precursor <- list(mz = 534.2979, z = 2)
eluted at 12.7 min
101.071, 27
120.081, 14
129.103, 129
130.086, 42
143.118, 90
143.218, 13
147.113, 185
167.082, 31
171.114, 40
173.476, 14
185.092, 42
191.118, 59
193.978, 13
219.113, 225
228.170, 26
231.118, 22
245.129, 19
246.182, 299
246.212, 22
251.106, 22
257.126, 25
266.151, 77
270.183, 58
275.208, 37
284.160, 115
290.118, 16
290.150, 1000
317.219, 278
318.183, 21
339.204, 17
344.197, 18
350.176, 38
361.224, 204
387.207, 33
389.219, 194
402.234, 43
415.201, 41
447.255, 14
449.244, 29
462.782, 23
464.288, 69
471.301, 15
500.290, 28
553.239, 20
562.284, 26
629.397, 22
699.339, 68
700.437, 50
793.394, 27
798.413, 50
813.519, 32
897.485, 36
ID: GIVVHDGDKK, near certain, 99%
Mods: none
Theoretical neutral mass: 1066.5771 Da
Precursor mass error: +3.9 ppm
Matched intensity: 21%
Backbone bonds with an ion: 7 of 9
Source protein: Threonine--tRNA ligase (thrS, Q6M057)
Taxon: Methanococcus maripaludis
Measured neutral mass: 1066.581 Da
Ions assigned: 147.113 is y_1 | 275.208 is y_2 | 447.255 is y_4 | 562.284 is y_5 | 699.339 is y_6 | 350.176 is y_6^2 | 798.413 is y_7 | 897.485 is y_8 | 449.244 is y_8^2 | 171.114 is b_2 | 270.183 is b_3 | 793.394 is b_8 | 129.103 is y_1-18 | 130.086 is y_1-17 | 143.118 is a_2

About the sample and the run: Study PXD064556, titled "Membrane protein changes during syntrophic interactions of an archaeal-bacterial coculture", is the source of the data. Organisms in this study: Nitratidesulfovibrio vulgaris str. Hildenborough and Methanococcus maripaludis S2. Experimental condition: treatment: monoculture; material: whole cells; medium: CCMA medium, anaerobic, 37 °C; time: stationary phase. The digestion used trypsin. Peptides were fragmented with HCD and the spectra were recorded on Orbitrap Exploris 480.